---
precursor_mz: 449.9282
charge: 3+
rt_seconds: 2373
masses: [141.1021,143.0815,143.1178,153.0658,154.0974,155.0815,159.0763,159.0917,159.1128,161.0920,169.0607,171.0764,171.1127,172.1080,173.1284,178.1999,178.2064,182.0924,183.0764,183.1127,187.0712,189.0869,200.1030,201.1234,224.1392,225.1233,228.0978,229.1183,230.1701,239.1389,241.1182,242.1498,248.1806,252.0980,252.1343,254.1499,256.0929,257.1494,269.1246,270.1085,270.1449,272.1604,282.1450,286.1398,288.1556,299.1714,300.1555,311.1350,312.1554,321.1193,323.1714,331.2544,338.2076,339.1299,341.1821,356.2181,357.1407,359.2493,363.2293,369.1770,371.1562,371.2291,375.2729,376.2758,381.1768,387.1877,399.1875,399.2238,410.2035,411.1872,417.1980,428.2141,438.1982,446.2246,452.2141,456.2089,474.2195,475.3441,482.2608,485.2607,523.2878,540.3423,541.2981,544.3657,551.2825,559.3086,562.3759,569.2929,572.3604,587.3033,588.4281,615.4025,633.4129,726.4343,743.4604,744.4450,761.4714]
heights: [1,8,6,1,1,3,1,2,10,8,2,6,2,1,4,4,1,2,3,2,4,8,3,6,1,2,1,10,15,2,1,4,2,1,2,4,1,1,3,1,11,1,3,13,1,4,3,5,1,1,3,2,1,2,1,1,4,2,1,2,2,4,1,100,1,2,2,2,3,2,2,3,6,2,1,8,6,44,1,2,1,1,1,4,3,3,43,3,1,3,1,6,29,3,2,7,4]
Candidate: STVEGIQASVK(tmt) - 99%
Precursor mass error: +1.4 ppm
Share of listed intensity explained: 76%
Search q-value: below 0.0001
Organism: Mus musculus
Observed mass: 1346.763 Da
Identified fragments: 143.1178 int. GI-CO; 159.0763 int. AS; 161.0920 a2; 169.0607 int. EG-H2O; 171.0764 b2-H2O; 171.1127 int. GI; 172.1080 int. QA-CO; 173.1284 int. TV-CO; 183.1127 int. TV-H2O; 187.0712 int. EG; 189.0869 b2; 200.1030 int. QA; 201.1234 int. TV; 229.1183 int. VE; 230.1701 whole tag; 242.1498 int. IQ; 270.1449 b3-H2O; 282.1450 int. EGI-H2O; 286.1398 int. VEG; 288.1556 b3; 299.1714 int. GIQ; 300.1555 int. EGI; 359.2493 y1-NH3; 376.2758 y1; 387.1877 int. TVEG; 399.1875 b4-H2O; 399.2238 int. VEGI; 417.1980 b4; 428.2141 int. EGIQ; 446.2246 a5; 456.2089 b5-H2O; 474.2195 b5; 475.3441 y2; 544.3657 y3-H2O; 559.3086 a6; 562.3759 y3; 569.2929 b6-H2O; 587.3033 b6; 615.4025 y4-H2O; 633.4129 y4; 743.4604 y5-H2O; 744.4450 y5-NH3; 761.4714 y5

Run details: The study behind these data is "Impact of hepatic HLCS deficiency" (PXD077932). Species: Mus musculus. Conditions of this sample: run type: fraction series; material: liver; genotype: Hlcs floxed; time: 24 h fasted; tmt mix: eGFP-injected control and iCre-injected Hlcs liver knockout; fraction: 22. Digestion protease: trypsin. MS instrument: Orbitrap Fusion Lumos | fragmentation: HCD.